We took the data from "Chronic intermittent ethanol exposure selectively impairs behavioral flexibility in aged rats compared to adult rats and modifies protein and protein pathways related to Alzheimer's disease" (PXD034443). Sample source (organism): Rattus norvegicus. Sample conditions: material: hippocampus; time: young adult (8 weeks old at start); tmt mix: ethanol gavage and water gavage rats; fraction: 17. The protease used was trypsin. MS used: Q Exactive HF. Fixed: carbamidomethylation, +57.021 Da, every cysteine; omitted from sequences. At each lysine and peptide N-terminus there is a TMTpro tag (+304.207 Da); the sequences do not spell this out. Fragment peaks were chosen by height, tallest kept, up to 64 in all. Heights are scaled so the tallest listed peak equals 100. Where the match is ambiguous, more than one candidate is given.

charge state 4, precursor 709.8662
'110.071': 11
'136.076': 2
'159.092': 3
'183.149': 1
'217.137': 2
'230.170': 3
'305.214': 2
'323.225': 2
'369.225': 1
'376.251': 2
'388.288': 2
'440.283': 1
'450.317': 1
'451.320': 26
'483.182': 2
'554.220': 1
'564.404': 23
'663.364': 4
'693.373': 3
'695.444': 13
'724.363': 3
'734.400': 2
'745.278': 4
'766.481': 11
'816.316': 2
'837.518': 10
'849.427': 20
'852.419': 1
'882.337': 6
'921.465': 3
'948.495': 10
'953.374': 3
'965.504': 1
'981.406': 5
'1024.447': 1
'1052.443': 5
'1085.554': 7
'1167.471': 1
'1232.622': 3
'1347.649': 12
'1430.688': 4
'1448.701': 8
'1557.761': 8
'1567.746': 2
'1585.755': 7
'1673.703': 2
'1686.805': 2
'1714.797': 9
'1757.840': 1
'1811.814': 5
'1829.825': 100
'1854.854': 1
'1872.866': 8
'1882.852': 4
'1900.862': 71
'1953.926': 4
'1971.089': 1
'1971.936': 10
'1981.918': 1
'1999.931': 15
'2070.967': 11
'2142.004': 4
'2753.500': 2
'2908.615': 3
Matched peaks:
b14	1829.825
b15	1900.862
y1	451.320
y2	564.404
b6	849.427
b16	1999.931
y3	695.444
b10	1347.649
b17	2070.967
immonium H	110.071
y4	766.481
a16	1971.936
y5	837.518
b7	948.495
b13	1714.797
b11	1448.701
a15	1872.866
a12	1557.761
b12	1585.755
b8	1085.554
b14-H2O	1811.814
b4	663.364
b11-H2O	1430.688
b18	2142.004
b15-H2O	1882.852
b9	1232.622
tag ion	305.214
b12-H2O	1567.746
b5	734.400
a13	1686.805
b1	376.251
int(DTHE)	483.182
b16-H2O	1981.918
Sequence: ATGEADVHFDTHEDAVAAMLK
Certainty: very strong
Modified residues: only the fixed ones
Protein match: G-rich sequence factor 1 (Grsf1, A0A8I6G4I5)
Protein positions: 584-604
Neutral mass: 2835.436 Da
Order not fixed by the main ion series: T2-E4
Another precursor seems to contribute: EGTTPMLQLQPEEPPR, 3+, precursor 709.71. Ions: y3 369.225, b4 693.373, y6 724.363, y7 852.419, b6 921.465, y8 965.504